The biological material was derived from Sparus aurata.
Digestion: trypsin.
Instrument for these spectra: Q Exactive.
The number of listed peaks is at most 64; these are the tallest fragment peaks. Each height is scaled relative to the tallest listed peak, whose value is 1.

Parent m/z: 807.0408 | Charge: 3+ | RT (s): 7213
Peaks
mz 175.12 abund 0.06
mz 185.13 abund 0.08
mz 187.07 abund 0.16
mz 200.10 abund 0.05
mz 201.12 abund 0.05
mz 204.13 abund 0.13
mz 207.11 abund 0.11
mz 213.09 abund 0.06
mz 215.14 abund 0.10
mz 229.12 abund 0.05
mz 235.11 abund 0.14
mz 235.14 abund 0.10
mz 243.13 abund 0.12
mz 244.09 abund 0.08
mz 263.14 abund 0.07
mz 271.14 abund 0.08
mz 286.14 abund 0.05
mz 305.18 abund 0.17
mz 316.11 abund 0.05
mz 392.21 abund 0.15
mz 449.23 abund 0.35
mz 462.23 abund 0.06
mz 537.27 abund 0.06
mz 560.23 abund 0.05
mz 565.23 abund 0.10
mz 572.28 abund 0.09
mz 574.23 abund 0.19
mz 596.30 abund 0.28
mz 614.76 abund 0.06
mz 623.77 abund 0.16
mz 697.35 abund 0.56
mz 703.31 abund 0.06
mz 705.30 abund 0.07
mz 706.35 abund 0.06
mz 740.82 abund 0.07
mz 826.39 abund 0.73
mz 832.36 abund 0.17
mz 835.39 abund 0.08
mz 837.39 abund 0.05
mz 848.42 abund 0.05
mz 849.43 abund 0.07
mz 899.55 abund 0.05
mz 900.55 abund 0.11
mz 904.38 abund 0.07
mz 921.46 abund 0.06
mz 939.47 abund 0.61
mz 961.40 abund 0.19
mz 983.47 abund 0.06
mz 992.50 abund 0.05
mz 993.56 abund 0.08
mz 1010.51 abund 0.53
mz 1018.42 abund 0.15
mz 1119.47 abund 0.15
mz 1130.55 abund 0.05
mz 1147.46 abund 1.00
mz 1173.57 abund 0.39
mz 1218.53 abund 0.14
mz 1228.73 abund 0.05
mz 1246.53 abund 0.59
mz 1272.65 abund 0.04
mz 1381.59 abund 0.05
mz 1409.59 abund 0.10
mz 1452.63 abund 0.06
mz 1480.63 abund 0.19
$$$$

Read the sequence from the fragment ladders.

The precursor ion (m/z 807.0408, charge 3+) has a neutral mass of 2418.101 Da.

y series read C-terminus first; origin at water plus a proton (19.018):
y2 204.13: +185.11 = a gap that could be G + K
y3 305.18: +101.05 = T
y4 392.21: +87.03 = S
y5 449.23: +57.02 = G
y6 596.30: +147.07 = F
y7 697.35: +101.05 = T
y8 826.39: +129.04 = E
y9 939.47: +113.08 = L/I
y10 1010.51: +71.04 = A
y11 1173.57: +163.06 = Y
y12 1272.65: +99.08 = V
Remaining mass between the last y ion and MH+: 1146.46 = an unresolved gap

b ladder (N-terminus first), start = proton (1.007):
b? 244.09: +243.08 = a gap that could be D + Q, or E + N, or G + W
b? 572.28: +328.19 = an unresolved gap
b? 703.31: +131.03 = M
b? 832.36: +129.05 = E
b? 961.40: +129.04 = E
b? 1018.42: +57.02 = G
b? 1147.46: +129.04 = E
b? 1246.53: +99.07 = V
b? 1409.59: +163.06 = Y
b? 1480.63: +71.04 = A

Together the steps give [243.08 Da][328.19 Da]MEEGEVYALETFGST[185.11 Da], with each open stretch written as its mass. Leu and Ile weigh the same, so both are written L.

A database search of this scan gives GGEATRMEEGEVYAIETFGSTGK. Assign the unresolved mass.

243.08: GGE, 243.086 by calculation
328.19: ATR, 328.186 by calculation
185.11: GK, 185.116 by calculation
Whole peptide: calculated 2418.101 Da, measured 2418.101.

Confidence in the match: 0.99
Peak annotations:
185.13: int(AI)
187.07: int(GE)
201.12: int(EV-CO)
204.13: y2
207.11: int(YA-CO)
215.14: int(IE-CO)
229.12: int(EV)
235.11: int(YA)
235.14: int(VY-CO)
243.13: int(IE)
244.09: b3
263.14: int(VY)
286.14: int(GEV)
305.18: y3
316.11: int(EEG)
392.21: y4
449.23: y5
565.23: b11-H2O(2+)
572.28: b6
574.23: b11(2+)
596.30: y6
614.76: b12-H2O(2+)
623.77: b12(2+)
697.35: y7
703.31: b7
705.30: b13(2+)
740.82: b14(2+)
826.39: y8
832.36: b8
921.46: y9-H2O
939.47: y9
961.40: b9
992.50: y10-H2O
1010.51: y10
1018.42: b10
1119.47: a11
1147.46: b11
1173.57: y11
1218.53: a12
1246.53: b12
1272.65: y12
1381.59: a13
1409.59: b13
1452.63: a14
1480.63: b14